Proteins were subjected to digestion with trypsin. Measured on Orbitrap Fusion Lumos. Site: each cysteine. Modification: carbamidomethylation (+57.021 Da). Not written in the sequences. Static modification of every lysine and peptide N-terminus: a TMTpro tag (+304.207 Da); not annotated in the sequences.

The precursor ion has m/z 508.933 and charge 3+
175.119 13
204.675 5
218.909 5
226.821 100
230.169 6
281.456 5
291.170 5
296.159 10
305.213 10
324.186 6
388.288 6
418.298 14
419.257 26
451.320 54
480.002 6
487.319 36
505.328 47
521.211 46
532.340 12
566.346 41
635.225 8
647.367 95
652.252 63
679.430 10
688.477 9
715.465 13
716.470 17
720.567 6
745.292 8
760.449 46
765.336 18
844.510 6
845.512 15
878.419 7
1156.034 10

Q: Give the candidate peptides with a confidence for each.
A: NLDLIMGCER
Match probability: 99%
Close rivals: none found

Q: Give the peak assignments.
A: 175.119 y1, 305.213 cleaved tag, 419.257 b1, 521.211 y4, 532.340 b2, 635.225 y5-NH3, 647.367 b3, 652.252 y5, 760.449 b4, 765.336 y6, 878.419 y7